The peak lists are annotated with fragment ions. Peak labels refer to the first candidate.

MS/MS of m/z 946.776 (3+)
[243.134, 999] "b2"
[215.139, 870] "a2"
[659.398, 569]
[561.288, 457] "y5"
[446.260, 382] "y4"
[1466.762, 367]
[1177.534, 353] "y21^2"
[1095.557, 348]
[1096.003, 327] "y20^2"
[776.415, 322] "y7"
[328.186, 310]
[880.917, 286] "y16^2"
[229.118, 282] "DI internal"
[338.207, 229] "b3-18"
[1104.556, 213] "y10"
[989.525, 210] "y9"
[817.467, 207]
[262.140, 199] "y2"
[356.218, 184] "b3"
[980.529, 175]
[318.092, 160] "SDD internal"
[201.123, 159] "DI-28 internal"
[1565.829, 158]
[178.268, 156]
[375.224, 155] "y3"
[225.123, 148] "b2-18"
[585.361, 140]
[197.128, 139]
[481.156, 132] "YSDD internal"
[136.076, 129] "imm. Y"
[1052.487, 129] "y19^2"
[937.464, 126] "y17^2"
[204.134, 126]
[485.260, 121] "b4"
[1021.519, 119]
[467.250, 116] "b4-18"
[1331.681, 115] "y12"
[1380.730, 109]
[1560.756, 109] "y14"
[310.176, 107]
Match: ELLEYSDDIAENDNLDNVSKN(deam)ALDK (very strong)
Formula: C119H188N30O50
Monoisotopic mass: 2837.3091 Da
Intensity explained: 70%
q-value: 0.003
Protein match: Condensin complex subunit 3 (YCG1, Q06680)
Residues: 871-895
Species: Saccharomyces cerevisiae
Observed mass: 2837.306 Da
Residues whose order the peaks leave open: E1-L2, A10-E11, N12-D13, N14-L15, N17-V18, S19-K20, D24-K25

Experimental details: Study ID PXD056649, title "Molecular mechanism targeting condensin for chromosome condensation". Sample: Saccharomyces cerevisiae. Recorded for this sample: material: recombinant Sgo1 (350-590) with Ycg1 (6-932, delta 499-555)-Brn1 (384-529); treatment: BS3 crosslinking; extract: gel band, trypsin digest. Digestion was done with trypsin. The peptides were measured on Orbitrap Fusion Lumos.